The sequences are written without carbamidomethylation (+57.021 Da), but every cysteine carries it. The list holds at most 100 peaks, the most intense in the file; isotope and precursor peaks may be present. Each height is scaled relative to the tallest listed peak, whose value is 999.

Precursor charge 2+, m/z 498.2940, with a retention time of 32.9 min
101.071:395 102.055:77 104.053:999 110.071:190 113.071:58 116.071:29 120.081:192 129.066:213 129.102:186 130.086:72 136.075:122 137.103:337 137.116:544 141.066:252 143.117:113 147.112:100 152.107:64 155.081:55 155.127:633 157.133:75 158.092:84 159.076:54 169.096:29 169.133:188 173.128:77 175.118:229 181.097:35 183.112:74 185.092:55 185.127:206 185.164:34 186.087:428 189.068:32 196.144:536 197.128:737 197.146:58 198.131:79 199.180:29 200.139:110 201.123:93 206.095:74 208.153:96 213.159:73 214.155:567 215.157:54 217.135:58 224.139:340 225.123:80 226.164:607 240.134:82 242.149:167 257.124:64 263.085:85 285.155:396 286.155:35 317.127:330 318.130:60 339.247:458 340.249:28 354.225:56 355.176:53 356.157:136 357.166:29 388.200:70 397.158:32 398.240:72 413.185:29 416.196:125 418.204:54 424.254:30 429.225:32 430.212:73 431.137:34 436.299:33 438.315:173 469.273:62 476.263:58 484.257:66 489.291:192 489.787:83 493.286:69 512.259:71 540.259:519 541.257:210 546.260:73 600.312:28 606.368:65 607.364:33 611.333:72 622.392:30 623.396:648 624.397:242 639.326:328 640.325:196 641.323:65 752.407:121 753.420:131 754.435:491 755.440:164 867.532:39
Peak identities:
  155.127 y1
  226.164 y2
  339.247 y3
  438.315 y4
  623.396 y6
  754.435 y7
  242.149 b2
  430.212 b4
  137.116 y1-H2O
  208.153 y2-H2O
  606.368 y6-NH3
  224.139 b2-H2O
  225.123 b2-NH3
  355.176 b3-H2O
  413.185 b4-NH3
  540.259 b5-H2O
  639.326 b6-H2O
  752.407 b7-H2O
  101.071 a1
  214.155 a2
  489.291 p-H2O^2
  157.133 internal LA-CO
  158.092 internal GQ-CO
  185.127 internal LA
  185.164 internal VL-CO
  186.087 internal GQ
  189.068 internal MG
  213.159 internal VL
  285.155 internal GQV
  317.127 internal MGQ
  398.240 internal GQVL
  416.196 internal MGQV
  104.053 imm(M)
  215.157 a2 isotope
  318.130 internal MGQ isotope
  340.249 y3 isotope
  624.397 y6 isotope
  640.325 b6-H2O isotope
  641.323 b6-H2O 2nd isotope
  755.440 y7 isotope
ID: QLMGQVLAK[Label:13C(6)15N(2)]
Confidence: 99%
Close rivals: nothing close
Modified residues: a heavy SILAC label on K9
Molecular formula: C37[13C]6H78N10[15N]2O12S
Calculated mass: 994.5725 Da
Mass error: +1.0 ppm
Matched intensity: 62%
Bonds covered: 7 of 8
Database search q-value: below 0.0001
Observed mass: 994.573 Da
Order not fixed by the main ion series: Q1-L2

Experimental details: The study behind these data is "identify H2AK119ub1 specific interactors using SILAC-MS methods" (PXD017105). In terms of species, the sample is from Homo sapiens. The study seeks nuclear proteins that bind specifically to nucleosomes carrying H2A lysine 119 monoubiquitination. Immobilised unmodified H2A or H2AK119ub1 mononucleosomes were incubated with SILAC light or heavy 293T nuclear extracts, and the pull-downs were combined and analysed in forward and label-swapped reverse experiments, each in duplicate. Experimental condition: strain: HEK293T; material: nuclear extract pull-down; extract: mononucleosome pull-down, in-gel digest; bait: H2AK119ub1 mononucleosome and unmodified H2A mononucleosome mixed. Protein digestion was performed with trypsin. These are HCD spectra acquired on Q Exactive.